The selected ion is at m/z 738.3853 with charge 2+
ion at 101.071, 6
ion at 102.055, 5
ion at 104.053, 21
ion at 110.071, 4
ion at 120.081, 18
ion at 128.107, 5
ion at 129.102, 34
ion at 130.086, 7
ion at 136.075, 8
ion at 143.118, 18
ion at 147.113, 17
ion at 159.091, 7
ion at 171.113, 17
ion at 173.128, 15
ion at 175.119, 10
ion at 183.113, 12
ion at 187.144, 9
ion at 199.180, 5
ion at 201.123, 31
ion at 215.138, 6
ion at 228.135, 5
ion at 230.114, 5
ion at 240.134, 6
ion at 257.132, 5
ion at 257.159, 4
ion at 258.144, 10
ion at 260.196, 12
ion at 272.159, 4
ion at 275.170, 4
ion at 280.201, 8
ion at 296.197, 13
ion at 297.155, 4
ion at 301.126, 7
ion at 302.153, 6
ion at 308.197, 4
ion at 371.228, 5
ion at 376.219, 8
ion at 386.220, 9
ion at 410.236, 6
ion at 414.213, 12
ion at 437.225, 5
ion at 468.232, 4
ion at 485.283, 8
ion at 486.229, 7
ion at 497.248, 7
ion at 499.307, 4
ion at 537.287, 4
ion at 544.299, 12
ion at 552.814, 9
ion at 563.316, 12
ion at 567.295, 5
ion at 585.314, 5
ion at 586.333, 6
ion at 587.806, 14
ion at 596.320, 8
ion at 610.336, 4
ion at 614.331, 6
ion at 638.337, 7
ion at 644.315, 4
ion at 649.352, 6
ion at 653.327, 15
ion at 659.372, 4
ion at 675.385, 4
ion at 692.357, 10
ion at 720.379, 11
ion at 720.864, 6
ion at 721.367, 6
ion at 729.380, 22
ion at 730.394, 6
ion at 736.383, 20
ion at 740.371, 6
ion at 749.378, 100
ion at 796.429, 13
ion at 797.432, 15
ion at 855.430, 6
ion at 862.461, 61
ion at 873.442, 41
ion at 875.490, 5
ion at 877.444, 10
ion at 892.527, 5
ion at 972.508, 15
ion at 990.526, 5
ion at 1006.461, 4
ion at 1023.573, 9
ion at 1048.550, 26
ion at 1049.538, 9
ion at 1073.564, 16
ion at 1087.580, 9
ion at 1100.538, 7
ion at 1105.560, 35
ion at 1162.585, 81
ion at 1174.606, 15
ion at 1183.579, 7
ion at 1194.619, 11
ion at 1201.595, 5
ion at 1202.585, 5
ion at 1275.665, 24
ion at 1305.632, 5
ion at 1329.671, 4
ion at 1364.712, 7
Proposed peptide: GLMTTVHSTTATQK (highly likely)
Elemental formula: C61H106N18O22S
Calculated monoisotopic mass: 1474.7450 Da
Precursor error: +7.5 ppm
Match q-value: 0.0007
Termini: one end was not made by the enzyme
Peaks accounted for: 147.113 is y1, 275.170 is y2, 376.219 is y3, 649.352 is y6, 736.383 is y7, 873.442 is y8, 437.225 is y8^2, 972.508 is y9, 1073.564 is y10, 537.287 is y10^2, 1174.606 is y11, 587.806 is y11^2, 653.327 is y12^2, 171.113 is b2, 302.153 is b3, 740.371 is b7, 1100.538 is b11, 1201.595 is b12, 129.102 is y1-18, 130.086 is y1-17, 257.159 is y2-18, 258.144 is y2-17, 855.430 is y8-18, 644.315 is y12-18^2, 1183.579 is b12-18, 143.118 is a2, 729.380 is precursor-18^2, 101.071 is Imm-Q, 104.053 is Imm-M, 110.071 is Imm-H

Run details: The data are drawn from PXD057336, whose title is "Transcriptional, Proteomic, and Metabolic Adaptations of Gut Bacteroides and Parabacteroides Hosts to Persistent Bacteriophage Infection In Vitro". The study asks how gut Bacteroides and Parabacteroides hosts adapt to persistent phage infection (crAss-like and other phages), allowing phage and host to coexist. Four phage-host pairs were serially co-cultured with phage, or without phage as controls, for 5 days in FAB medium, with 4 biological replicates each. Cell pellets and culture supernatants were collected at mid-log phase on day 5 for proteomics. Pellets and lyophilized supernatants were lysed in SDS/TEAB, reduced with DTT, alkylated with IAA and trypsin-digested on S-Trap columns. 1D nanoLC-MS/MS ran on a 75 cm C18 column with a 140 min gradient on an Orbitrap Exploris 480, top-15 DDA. Cleavage enzyme: trypsin. Spectra were acquired by HCD fragmentation; the instrument was Orbitrap Exploris 480.